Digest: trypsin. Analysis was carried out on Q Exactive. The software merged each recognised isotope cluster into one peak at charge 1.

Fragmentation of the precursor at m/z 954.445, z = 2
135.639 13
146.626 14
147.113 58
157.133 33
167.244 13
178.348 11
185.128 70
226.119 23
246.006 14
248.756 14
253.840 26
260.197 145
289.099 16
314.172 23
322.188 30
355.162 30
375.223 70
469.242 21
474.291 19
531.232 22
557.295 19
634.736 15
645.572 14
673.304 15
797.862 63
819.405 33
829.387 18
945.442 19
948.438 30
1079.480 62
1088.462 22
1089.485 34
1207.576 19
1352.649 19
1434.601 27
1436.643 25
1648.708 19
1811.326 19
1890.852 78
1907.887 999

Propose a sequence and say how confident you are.
* LAETGNDKMEC[Carbamidomethyl]ANVDLK (99%)

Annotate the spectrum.
precursor at 1907.887; y2 at 260.197; b2 at 185.128; y3 at 375.223; y14++ at 797.862; y9 at 1079.480; y1 at 147.113; b10 at 1089.485; a2 at 157.133; y7 at 819.405; y8 at 948.438; b13 at 1434.601; y12 at 1436.643; b3 at 314.172; y9-H2O++ at 531.232; y4 at 474.291; y10 at 1207.576; b15 at 1648.708; precursor-H2O++ at 945.442

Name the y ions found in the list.
y1, y2, y3, y4, y7, y8, y9, y10, y12 and y14.

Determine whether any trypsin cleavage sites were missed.
Cleavage was missed after K8, for a total of 1.

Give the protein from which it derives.
PX domain-containing protein (NEMVEDRAFT_v1g87802, A7RNQ3), residues 307 to 323.

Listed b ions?
b2, b3, b10, b13 and b15.